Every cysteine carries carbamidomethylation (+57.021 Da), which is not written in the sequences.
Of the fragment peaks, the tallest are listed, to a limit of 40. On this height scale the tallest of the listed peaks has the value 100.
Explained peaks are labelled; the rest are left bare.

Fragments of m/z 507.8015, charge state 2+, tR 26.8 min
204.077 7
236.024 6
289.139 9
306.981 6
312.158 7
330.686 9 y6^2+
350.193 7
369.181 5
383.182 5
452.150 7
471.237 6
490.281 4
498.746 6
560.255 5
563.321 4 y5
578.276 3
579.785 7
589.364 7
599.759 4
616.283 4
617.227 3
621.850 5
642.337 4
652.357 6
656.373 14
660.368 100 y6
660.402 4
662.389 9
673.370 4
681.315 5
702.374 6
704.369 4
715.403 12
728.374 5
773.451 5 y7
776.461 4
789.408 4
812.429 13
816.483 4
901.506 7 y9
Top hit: IGALPTVSTR - high
Mods: none
Elemental formula: C44H79N13O14
Theoretical neutral mass: 1013.5869 Da
Taxon: Brucella abortus
Neutral mass: 1013.588 Da
Stretches of unproven order: G2-A3, T6-R10

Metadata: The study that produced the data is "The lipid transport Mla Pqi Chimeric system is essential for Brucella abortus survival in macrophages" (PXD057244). This one is from Brucella abortus. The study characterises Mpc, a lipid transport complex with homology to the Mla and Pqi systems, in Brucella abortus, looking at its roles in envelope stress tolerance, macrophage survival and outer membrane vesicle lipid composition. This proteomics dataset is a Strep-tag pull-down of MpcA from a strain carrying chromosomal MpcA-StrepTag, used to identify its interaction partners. Experimental condition: material: cell lysate; extract: Strep-tag affinity pull-down of MpcA (MagStrep XT beads). The peptides result from digestion with trypsin. Source instrument: timsTOF Pro.